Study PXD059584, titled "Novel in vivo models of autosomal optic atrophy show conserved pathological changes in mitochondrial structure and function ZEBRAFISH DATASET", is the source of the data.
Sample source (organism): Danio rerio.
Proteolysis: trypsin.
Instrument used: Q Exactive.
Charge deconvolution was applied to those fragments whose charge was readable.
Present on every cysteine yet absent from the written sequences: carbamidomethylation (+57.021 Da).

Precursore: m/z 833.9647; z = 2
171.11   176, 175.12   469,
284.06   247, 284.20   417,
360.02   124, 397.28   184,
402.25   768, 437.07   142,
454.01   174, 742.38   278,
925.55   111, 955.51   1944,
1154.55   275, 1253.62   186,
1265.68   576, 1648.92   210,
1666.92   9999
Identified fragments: 1666.92 [parent], 955.51 [y8], 402.25 [y3], 1265.68 [b12], 175.12 [y1], 284.20 [b3], 742.38 [y6], 1154.55 [y10-NH3], 1253.62 [y11-NH3], 397.28 [b4], 171.11 [b2], 925.55 [b9]
Best candidate: VAIIVTDGRPQDNIR - 99%
PTMs: none | Formula: C71H123N23O23 | Share of listed intensity explained: 94% | Cleavages seen: 7 of 14 | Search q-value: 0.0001 | Source protein: Matrilin-1 (matn1, A5WWJ4) | Protein positions: 144-158 | Species: Danio rerio